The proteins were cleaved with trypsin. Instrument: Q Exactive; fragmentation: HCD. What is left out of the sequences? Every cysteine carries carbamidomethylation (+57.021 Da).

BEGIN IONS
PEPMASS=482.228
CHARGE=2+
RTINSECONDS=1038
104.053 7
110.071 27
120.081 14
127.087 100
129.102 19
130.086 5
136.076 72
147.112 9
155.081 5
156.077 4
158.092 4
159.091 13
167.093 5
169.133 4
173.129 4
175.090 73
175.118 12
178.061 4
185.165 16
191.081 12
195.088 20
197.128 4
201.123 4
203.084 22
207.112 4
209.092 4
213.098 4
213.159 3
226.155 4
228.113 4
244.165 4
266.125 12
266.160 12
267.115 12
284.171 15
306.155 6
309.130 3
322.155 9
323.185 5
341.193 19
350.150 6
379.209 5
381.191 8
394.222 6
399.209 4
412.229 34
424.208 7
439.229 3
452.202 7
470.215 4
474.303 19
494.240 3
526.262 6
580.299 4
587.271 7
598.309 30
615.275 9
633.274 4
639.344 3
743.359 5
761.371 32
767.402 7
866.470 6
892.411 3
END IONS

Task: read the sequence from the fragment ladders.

Precursor: m/z 482.228; charge: 2+; neutral mass: 962.441 Da.

y series, C-terminal end first, starting from the mass of water plus a proton (19.018):
y1 147.112: +128.094 = K
y2 284.171: +137.059 = H
y3 341.193: +57.022 = G
y4 412.229: +71.036 = A
y5 598.309: +186.080 = W
y6 761.371: +163.062 = Y
y7 892.411: +131.040 = M
From the final y ion to the full peptide (MH+): 71.04 = A

Record: peptide AMYWAGHK, matched; mass 962.443 Da, calculated.

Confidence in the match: confident
Fragment matches: imm(M) 104.053, imm(H) 110.071, y1-H2O 129.102, y1-NH3 130.086, imm(Y) 136.076, y1 147.112, imm(W) 159.091, internal GH-CO 167.093, a2 175.090, internal GH 195.088, b2 203.084, internal AGH 266.125, y2-H2O 266.160, y2 284.171, internal YW-CO 322.155, y3-H2O 323.185, y3 341.193, internal YW 350.150, y6^2 381.191, y4-H2O 394.222, y4 412.229, internal WAGH 452.202, y5 598.309, y6 761.371, y7 892.411